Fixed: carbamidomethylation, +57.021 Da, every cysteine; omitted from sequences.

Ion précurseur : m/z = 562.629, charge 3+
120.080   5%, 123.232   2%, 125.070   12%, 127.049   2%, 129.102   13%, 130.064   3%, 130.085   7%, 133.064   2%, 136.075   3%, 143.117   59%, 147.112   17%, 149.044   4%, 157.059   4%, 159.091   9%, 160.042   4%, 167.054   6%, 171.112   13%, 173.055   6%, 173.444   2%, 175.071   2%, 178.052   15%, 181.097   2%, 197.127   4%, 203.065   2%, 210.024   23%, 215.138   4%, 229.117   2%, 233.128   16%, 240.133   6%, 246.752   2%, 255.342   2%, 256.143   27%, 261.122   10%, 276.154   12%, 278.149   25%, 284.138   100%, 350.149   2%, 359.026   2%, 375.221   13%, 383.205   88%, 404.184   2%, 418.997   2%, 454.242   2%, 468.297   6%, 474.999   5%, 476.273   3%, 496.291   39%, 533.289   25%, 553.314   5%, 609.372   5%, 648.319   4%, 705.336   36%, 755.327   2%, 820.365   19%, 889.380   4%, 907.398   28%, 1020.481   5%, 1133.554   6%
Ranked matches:
1) AVPWVILSDGDGTVEK	firm
PTMs: none; Chemical formula: C76H120N18O25; Calculated mass: 1684.8672 Da; Bond coverage: 13 of 15; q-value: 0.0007; Protein: Soluble calcium-activated nucleotidase 1 (CANT1, Q8WVQ1); Position in protein: 195-210; Precursor neutral mass: 1684.865 Da
Ion assignments:
129.102,y1-H2O
130.085,y1-NH3
143.117,a2
147.112,y1
159.091,imm W
171.112,b2
276.154,y2
375.221,y3
383.205,int(VPW)
454.242,b4
476.273,y4
496.291,int(PWVI)
533.289,y5
553.314,b5
609.372,int(PWVIL)
648.319,y6
705.336,y7
820.365,y8
889.380,y9-H2O
907.398,y9
1020.481,y10
1133.554,y11

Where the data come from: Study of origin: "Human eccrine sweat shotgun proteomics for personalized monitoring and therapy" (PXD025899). In terms of species, the sample is from Homo sapiens. Digestion enzyme: trypsin. The mass spectrometer used for acquisition was Q Exactive Plus. Peaks come from MaxQuant's processed lists, in which most multiply charged fragments are given as 1+.